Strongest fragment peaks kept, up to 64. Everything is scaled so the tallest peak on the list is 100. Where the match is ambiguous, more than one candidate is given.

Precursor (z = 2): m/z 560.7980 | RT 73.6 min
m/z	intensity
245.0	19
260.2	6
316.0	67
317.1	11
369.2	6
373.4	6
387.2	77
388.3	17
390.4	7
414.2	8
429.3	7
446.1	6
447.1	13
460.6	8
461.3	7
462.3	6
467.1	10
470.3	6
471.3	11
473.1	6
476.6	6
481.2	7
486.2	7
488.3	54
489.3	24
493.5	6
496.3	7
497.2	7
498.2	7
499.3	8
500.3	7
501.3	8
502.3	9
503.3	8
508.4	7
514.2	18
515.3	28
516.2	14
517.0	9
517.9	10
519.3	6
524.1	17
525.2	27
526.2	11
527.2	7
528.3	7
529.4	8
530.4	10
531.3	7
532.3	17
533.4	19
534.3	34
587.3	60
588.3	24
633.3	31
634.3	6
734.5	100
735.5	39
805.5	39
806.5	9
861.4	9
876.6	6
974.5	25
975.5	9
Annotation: 734.5 y(6), 387.2 b(4), 316.0 b(3), 587.3 y(5), 488.3 y(4), 735.5 y(6) 13C, 805.5 y(7), 534.3 b(5), 633.3 b(6), 974.5 b(9), 588.3 y(5) 13C, 489.3 y(4) 13C, 245.0 b(2), 388.3 b(4) 13C, 471.3 y(4)-NH3, 861.4 b(8), 806.5 y(7) 13C, 975.5 b(9) 13C, 634.3 b(6) 13C, 369.2 b(4)-H2O, 470.3 y(4)-H2O, 260.2 y(2), 876.6 y(8), 373.4 y(3)
Potential peptides:
#1 (fo)-SEAAFVDLLK (confidence 0.60)
#2 S(fo)EAAFVDLLK (confidence 0.30)
Precursor neutral mass: 1119.581 Da

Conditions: The sample derives from Trypanosoma cruzi Dm28c. Conditions of this sample: strain: Dm28c; genotype: wild type. Cleaved with trypsin. Note that the instrument was LTQ Orbitrap XL ETD. The fragment scans are low resolution (about ±0.5 m/z).